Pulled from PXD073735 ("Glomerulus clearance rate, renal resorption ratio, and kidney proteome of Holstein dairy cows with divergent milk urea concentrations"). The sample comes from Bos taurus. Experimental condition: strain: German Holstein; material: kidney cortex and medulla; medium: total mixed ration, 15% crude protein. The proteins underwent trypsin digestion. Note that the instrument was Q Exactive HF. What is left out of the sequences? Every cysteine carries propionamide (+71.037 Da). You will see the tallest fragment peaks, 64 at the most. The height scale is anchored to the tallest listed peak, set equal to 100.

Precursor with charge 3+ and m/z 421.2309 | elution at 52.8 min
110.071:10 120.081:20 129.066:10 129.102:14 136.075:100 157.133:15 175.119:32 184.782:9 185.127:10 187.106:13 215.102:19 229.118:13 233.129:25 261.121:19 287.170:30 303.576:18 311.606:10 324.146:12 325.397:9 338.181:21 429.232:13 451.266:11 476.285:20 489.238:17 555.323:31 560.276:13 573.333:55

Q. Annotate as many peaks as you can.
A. {"imm(Y)": 136.075, "y5": 573.333, "y1": 175.119, "y5-H2O": 555.323, "y5^2+": 287.170, "int(PY-CO)": 233.129, "y4": 476.285, "b2": 215.102, "int(PY)": 261.121, "int(DL)": 229.118, "b4": 429.232, "a2": 187.106}

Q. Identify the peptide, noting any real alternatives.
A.
#1 VDLTPYPTISR | 99%

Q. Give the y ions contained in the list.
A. y1, y4 and y5.

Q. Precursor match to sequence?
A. From the calculated m/z, 421.2311, an error of -0.4 ppm follows.

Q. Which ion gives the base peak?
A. m/z 136.075 represents imm(Y), namely the immonium ion of tyrosine.

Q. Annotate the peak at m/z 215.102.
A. The m/z 215.102 peak is b2, meaning the first 2 residues (VD), charge 1+.